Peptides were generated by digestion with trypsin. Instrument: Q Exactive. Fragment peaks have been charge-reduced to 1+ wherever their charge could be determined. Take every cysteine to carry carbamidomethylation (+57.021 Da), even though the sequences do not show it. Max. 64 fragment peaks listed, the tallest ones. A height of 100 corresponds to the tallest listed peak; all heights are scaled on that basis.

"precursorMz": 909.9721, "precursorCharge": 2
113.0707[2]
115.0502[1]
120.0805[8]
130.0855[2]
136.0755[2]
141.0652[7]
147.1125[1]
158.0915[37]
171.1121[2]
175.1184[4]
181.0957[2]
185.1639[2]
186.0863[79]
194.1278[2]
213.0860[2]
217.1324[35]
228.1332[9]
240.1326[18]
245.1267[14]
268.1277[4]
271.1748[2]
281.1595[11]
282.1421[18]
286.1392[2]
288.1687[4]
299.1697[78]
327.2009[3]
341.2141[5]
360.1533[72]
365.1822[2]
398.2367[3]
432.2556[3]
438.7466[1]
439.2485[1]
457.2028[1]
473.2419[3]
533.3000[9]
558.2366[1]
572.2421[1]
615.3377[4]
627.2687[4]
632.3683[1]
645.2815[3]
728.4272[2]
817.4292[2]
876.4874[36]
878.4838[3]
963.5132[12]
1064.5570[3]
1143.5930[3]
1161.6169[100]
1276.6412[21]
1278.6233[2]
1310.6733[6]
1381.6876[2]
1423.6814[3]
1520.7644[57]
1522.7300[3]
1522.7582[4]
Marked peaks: Imm-F = 120.0805, a(2) = 158.0915, internal GI = 171.1121, y(1) = 175.1184, b(2) = 186.0863, internal DP = 213.0860, internal PF-CO = 217.1324, internal PF = 245.1267, internal PTS-H2O = 268.1277, a(3) = 271.1748, b(3)-H2O = 281.1595, b(3)-NH3 = 282.1421, internal PTS = 286.1392, b(3) = 299.1697, internal PFD = 360.1533, y(4) = 432.2556, y(8)++ = 438.7466, internal PFDP = 457.2028, y(5) = 533.3000, y(6)-NH3 = 615.3377, y(6) = 632.3683, internal PFDPTS = 645.2815, y(15)++ = 817.4292, y(8) = 876.4874, y(9) = 963.5132, y(10) = 1064.5570, y(11) = 1161.6169, y(12) = 1276.6412, y(14) = 1520.7644
Candidate: NAIPFDPTSPFVTSGIR
P(correct): 99%
PTMs: none | Elemental formula: C83H127N21O25 | Theoretical neutral mass: 1817.9312 Da | Precursor error: -0.9 ppm | Backbone bonds with an ion: 11 of 16 | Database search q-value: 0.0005 | Observed mass: 1817.930 Da